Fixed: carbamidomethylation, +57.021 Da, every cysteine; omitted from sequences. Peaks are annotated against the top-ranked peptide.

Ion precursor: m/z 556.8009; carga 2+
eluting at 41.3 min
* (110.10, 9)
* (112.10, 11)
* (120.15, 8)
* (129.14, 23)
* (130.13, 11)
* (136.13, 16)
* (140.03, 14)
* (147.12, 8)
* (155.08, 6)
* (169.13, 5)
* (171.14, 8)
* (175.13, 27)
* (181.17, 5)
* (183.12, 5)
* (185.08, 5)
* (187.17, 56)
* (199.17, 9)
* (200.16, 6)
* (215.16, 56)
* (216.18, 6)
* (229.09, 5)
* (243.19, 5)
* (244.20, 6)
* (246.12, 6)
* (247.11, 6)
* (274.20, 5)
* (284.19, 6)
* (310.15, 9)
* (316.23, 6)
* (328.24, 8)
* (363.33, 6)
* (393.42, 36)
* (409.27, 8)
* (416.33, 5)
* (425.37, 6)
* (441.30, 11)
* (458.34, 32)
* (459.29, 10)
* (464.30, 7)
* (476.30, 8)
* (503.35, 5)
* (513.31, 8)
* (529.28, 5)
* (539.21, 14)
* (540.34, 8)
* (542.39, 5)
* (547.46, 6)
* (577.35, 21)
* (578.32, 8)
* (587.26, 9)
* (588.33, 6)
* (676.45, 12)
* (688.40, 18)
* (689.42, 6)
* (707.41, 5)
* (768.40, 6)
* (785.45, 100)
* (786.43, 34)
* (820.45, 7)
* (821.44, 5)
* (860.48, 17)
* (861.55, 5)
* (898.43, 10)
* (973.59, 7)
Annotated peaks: 175.13 (y1 +R), 458.34 (y4 +PAD), 587.26 (y5 +E), 688.40 (y6 +T), 785.45 (y7 +P), 393.42 (y7++), 898.43 (y8 +I), 215.16 (b2 +TL), 328.24 (b3 +I), 425.37 (b4 +P), 768.40 (y7-NH3), 310.15 (b3-H2O), 187.17 (a2), 459.29 (y4 iso1), 689.42 (y6 iso1), 786.43 (y7 iso1)
Candidate: TLIPTEPADR (confidence 99%)
Modified residues: none
Precursor error: -0.1 ppm
Intensity explained: 52%
Backbone bonds with an ion: 6 of 9
Organism: Mus musculus
Observed mass: 1111.587 Da
Order not fixed by the main ion series: T1-L2, P7-D9

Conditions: organism=Mus musculus. The proteins underwent trypsin digestion. The fragment scans are low resolution (about ±0.5 m/z).